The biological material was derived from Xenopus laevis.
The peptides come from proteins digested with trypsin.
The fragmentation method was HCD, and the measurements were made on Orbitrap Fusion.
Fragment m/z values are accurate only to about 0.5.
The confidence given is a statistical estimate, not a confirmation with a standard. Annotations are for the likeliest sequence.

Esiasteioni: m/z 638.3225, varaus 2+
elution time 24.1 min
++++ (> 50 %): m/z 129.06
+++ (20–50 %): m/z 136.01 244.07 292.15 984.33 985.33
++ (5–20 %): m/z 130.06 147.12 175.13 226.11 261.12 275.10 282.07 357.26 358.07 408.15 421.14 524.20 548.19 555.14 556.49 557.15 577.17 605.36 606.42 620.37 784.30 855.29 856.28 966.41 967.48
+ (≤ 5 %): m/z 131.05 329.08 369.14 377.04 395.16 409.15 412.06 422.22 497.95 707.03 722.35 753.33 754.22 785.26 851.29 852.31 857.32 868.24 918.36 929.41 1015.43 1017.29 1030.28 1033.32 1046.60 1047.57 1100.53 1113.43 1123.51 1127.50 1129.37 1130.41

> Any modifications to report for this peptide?
The answer is no.

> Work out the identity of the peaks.
129.06 = y1-H2O, 984.33 = y8, 985.33 = y8 iso1, 244.07 = y2-NH3, 292.15 = b2, 855.29 = y7, 147.12 = y1, 261.12 = y2, 421.14 = b3, 408.15 = y3, 784.30 = y6, 856.28 = y7 iso1, 967.48 = y8-NH3, 966.41 = y8-H2O, 275.10 = b2-NH3, 555.14 = y4, 422.22 = b3 iso1, 868.24 = b7, 785.26 = y6 iso1, 1015.43 = b8, 851.29 = b7-NH3, 1129.37 = b9

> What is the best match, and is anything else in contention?
- YKEATQFFNK (99%)

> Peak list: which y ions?
y1, y2, y3, y4, y6, y7 and y8.